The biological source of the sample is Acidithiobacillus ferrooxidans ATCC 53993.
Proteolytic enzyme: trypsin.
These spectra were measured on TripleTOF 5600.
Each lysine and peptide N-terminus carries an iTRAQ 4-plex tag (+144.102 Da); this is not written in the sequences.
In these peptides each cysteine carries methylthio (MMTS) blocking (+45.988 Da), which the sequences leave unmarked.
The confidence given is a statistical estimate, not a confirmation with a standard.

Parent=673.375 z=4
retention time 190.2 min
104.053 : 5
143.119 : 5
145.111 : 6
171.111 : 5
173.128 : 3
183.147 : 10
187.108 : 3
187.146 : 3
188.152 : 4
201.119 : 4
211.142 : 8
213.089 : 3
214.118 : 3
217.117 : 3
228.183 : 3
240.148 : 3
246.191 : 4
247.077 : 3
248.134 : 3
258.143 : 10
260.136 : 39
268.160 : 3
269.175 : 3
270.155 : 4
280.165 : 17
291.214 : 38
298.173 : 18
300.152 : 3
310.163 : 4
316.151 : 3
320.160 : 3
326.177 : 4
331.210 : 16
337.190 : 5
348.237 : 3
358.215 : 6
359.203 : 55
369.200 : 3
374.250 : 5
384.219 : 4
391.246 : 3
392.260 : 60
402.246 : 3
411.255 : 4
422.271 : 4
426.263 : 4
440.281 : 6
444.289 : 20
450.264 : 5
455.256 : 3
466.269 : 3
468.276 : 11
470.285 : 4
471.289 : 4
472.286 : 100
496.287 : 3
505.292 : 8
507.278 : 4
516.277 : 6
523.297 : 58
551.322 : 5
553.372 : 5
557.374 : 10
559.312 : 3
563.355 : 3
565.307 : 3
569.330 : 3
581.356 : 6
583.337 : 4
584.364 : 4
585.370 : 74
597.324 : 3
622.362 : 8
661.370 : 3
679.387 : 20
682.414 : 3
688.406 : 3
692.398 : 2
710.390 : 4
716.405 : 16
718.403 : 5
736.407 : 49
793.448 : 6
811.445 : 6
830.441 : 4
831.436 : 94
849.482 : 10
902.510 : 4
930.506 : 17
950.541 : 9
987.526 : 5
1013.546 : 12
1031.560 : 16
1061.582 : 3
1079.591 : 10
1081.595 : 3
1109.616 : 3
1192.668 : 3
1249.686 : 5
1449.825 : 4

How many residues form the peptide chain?
23 amino acid residues.

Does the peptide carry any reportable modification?
No, none to report.

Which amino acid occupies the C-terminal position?
Lysine, written K.

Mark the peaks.
291.214 = y1 +K | 392.260 = y2 +T | 523.297 = y3 +M | 622.362 = y4 +V | 679.387 = y5 +G | 736.407 = y6 +G | 849.482 = y7 +L | 950.541 = y8 +T | 1079.591 = y9 +E | 1192.668 = y10 +I | 1249.686 = y11 +G | 1449.825 = y13 +SL | 260.136 = b1 +D | 359.203 = b2 +V | 472.286 = b3 +L | 585.370 = b4 +L | 716.405 = b5 +M | 831.436 = b6 +D | 930.506 = b7 +V | 1031.560 = b8 +T | 374.250 = y2-H2O | 505.292 = y3-H2O | 661.370 = y5-H2O | 718.403 = y6-H2O | 1061.582 = y9-H2O | 1013.546 = b8-H2O | 331.210 = a2 | 444.289 = a3 | 557.374 = a4 | 902.510 = a7 | 143.119 = internal LG-CO | 171.111 = internal LG | 183.147 = internal PL-CO | 211.142 = internal PL | 214.118 = internal GGV | 258.143 = internal SLG | 280.165 = internal VTP-H2O | 298.173 = internal VTP | 300.152 = internal GIE | 316.151 = internal DVT | 358.215 = internal LLM | 411.255 = internal VTPL | 468.276 = internal PLSLG | 104.053 = immonium M

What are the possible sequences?
DVLLMDVTPLSLGIETLGGVMTK - firm, 99%

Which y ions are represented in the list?
y1, y2, y3, y4, y5, y6, y7, y8, y9, y10, y11 and y13.